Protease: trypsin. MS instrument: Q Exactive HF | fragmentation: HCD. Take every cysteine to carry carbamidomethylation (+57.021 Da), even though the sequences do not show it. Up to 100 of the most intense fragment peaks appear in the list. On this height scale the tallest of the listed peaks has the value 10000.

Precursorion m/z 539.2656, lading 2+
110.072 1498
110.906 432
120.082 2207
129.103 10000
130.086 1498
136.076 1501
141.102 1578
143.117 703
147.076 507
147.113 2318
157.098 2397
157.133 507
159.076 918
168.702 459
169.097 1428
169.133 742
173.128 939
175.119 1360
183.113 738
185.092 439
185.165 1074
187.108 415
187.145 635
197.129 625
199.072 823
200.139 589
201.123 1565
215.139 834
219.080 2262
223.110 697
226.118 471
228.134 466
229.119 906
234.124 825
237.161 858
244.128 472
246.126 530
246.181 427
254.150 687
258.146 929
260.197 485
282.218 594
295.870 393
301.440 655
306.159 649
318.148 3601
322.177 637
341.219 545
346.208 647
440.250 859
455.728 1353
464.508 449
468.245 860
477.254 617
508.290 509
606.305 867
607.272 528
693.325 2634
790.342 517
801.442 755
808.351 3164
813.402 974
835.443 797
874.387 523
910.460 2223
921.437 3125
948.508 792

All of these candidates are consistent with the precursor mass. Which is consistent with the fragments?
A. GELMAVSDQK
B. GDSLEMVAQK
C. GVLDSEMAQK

Candidate C: GVLDSEMAQK. Matched b and y ions per candidate: 1 for A, 2 for B and 7 for C.

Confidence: near certain, 99%
Peak identities:
129.103,a2
808.351,y7
921.437,y8
693.325,y6
157.098,b2
147.113,y1
130.086,y1-NH3
258.146,y2-NH3
346.208,y3
477.254,y4
790.342,y7-H2O